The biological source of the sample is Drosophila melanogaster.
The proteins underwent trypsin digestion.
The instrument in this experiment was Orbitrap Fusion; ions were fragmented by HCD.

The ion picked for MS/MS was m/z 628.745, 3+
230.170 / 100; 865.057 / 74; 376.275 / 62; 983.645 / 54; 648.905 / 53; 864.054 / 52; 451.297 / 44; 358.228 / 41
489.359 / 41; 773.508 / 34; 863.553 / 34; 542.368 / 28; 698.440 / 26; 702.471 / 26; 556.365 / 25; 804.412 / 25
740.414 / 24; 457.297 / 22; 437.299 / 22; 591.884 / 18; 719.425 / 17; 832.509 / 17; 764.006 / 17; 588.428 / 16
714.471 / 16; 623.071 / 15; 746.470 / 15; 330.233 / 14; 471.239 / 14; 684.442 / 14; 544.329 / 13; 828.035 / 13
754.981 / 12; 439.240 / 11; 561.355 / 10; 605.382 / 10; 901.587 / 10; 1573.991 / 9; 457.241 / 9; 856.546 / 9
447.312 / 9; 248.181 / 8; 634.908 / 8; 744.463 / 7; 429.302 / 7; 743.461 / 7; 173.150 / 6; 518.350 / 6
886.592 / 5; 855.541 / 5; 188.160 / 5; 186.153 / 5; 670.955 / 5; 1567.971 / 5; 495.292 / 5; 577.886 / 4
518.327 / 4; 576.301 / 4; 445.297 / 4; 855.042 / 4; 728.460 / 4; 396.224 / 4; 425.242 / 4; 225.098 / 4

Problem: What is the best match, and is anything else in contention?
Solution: [TMT6plex]-QVSK[TMT6plex]PIANVIK[TMT6plex]
ID confidence: secure
Lower-ranked matches: -

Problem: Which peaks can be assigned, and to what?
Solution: 230.170 = cleaved tag | 330.233 = a(1) | 358.228 = b(1) | 376.275 = y(1) | 396.224 = int PIAN | 429.302 = a(2) | 445.297 = int SK[TMT6plex] | 451.297 = b(4)++ | 457.297 = b(2) | 489.359 = y(2) | 495.292 = int PIANV | 544.329 = b(3) | 556.365 = b(6)++ | 588.428 = y(3) | 591.884 = b(7)++ | 623.071 = parent-NH3+++ | 648.905 = b(8)++ | 670.955 = y(8)++ | 698.440 = b(9)++ | 702.471 = y(4) | 714.471 = y(9)++ | 746.470 = b(10)-NH3++ | 754.981 = b(10)++ | 764.006 = y(10)++ | 773.508 = y(5) | 886.592 = y(6) | 901.587 = b(4) | 983.645 = y(7)

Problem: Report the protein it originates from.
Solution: Putative OPA3-like protein CG13603 (CG13601, Q9VCG3), residues 18 to 28; number of other genes with the same peptide: 1.

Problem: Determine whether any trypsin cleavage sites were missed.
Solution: Missed sites: 0.

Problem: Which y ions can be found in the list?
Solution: y1, y2, y3, y4, y5, y6, y7, y8, y9 and y10.